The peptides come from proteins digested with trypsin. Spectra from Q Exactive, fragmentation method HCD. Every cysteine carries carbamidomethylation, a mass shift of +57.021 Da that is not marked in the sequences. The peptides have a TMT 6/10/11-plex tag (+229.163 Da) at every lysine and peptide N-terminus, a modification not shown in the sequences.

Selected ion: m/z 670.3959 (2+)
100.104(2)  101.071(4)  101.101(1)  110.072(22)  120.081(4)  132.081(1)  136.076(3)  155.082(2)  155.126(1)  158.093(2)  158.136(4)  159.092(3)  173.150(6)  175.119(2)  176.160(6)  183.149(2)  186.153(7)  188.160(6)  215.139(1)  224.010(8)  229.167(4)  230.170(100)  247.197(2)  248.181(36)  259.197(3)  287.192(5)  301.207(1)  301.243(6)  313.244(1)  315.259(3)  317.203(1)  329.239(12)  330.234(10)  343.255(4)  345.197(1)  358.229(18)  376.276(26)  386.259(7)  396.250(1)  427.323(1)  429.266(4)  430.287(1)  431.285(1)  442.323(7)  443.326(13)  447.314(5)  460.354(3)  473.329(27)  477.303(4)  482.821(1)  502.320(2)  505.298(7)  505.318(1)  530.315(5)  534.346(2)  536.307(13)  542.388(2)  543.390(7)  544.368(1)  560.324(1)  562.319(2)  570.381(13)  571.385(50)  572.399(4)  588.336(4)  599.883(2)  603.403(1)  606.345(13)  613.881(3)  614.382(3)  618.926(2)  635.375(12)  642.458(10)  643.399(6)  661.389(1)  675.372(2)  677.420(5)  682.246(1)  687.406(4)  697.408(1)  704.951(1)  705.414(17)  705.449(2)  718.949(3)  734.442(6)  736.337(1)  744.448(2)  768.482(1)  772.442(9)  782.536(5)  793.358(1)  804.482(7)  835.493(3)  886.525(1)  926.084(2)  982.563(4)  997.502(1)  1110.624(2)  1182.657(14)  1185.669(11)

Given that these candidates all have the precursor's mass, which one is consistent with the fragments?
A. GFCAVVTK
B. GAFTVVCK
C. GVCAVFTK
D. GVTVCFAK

Option B, GAFTVVCK. Matching b and y ions: 2 for A, 12 for B, 3 for C and 4 for D.

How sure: confident
Identified fragments:
ion	m/z
tag ion	230.17
y1	376.28
b2	358.23
b5	705.41
y2	536.31
b4	606.35
y3	635.38
a2	330.23
b6	804.48
b3	505.30
y4	734.44
b1	287.19
a5	677.42
imm(F)	120.08
b5-H2O	687.41
a3	477.30
b4-H2O	588.34
y6	982.56
a1	259.20
y5	835.49
p-H2O++	661.39